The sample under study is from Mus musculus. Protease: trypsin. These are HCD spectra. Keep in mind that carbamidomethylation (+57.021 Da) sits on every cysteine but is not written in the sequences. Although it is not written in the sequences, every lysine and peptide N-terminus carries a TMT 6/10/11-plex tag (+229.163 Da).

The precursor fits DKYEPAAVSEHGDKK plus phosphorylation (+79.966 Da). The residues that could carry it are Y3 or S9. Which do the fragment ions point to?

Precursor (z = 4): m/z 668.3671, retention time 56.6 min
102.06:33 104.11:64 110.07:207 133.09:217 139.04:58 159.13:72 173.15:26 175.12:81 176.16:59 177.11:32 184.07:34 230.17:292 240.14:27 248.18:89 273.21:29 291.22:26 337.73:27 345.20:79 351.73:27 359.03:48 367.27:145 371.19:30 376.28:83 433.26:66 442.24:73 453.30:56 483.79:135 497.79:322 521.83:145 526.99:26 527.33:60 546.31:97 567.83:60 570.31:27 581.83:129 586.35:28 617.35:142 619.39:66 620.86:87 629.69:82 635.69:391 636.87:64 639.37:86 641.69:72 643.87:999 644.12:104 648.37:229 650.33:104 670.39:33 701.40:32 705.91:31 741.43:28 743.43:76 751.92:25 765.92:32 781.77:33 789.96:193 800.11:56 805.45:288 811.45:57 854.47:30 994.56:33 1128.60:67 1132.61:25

b4^2 at 497.79, b6^2 at 581.83 and b7^2 at 617.35 can be explained by S9 but not by Y3. Site = S9; peptide = DKYEPAAVS[+79.9663]EHGDKK.

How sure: 0.99
Peak labels: 376.28: y1; 367.27: y2^2; 453.30: y4^2; 521.83: y5^2; 586.35: y6^2; 345.20: b1; 351.73: b2^2; 433.26: b3^2; 994.56: b4; 497.79: b4^2; 546.31: b5^2; 581.83: b6^2; 617.35: b7^2; 620.86: y7-H3PO4^2; 670.39: y8-H3PO4^2; 705.91: y9-H3PO4^2; 741.43: y10-H3PO4^2; 789.96: y11-H3PO4^2; 854.47: y12-H3PO4^2; 701.40: b9-H3PO4^2; 765.92: b10-H3PO4^2; 643.87: precursor-H3PO4^4; 240.14: PAA internal; 102.06: Imm-E; 110.07: Imm-H; 230.17: whole tag; 644.12: precursor-H3PO4^4 iso1